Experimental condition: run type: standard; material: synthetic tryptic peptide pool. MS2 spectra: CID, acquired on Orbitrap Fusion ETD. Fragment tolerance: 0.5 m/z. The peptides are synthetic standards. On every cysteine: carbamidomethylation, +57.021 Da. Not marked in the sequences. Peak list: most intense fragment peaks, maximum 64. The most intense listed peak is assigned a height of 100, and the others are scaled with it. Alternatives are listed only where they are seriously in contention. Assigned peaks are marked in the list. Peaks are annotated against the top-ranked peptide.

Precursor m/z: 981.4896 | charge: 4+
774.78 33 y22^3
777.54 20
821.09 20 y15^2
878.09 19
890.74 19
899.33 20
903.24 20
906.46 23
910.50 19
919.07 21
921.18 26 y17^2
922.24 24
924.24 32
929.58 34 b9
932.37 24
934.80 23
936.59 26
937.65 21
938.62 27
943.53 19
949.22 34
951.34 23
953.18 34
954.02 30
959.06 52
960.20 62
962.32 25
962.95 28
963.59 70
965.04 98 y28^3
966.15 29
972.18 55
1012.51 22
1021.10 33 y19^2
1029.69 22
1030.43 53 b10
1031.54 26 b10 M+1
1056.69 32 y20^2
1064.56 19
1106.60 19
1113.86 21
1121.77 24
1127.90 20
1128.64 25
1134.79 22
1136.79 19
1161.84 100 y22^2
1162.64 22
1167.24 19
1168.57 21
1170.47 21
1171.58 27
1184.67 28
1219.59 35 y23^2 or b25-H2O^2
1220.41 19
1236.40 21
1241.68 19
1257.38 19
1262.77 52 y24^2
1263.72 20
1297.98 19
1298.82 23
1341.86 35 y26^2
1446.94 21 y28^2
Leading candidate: APDEQGSMLTPLSASDPLAVTSLSSSSAHPFISNLHTR isolated at M+1
Confidence: about even, 60%
Close rivals: APDEQGSMLTPLSASDPLAVTSLSSSSAHPFISN(deam)LHTR (less likely, 15%)
Precursor neutral mass: 3921.929 Da (M+1 peak)